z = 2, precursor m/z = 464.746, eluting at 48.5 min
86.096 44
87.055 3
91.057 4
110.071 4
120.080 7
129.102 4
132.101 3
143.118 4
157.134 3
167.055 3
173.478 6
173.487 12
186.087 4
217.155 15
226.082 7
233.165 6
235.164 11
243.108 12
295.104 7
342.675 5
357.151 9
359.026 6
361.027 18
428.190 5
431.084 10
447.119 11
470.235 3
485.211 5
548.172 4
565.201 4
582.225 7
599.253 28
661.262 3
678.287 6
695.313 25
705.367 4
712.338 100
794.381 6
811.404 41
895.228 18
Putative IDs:
  NQNAGNIVV	0.99
Modifications: none
Formula: C38H65N13O14
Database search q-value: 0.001
Precursor neutral mass: 927.477 Da
Residues the ladder does not order: N1-Q2
Explained peaks:
mz,ion
86.096,Imm-L/I
87.055,a1
186.087,int(NA)
217.155,y2
226.082,b2-NH3
243.108,b2
357.151,b3
428.190,b4
485.211,b5
582.225,b6-NH3
599.253,b6
695.313,b7-NH3
712.338,b7
794.381,b8-NH3
811.404,b8

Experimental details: Organism(s): Homo sapiens. Experimental condition: run type: fraction series; strain: SK-N-MC expressing HLA-A*02:01; material: cells; health: Ewing sarcoma; treatment: untreated; extract: HLA class I peptides (bb7.2 immunoprecipitation); fraction: 3. The peptides under study were measured in the absence of a protease digestion step. Data were collected on Orbitrap Fusion.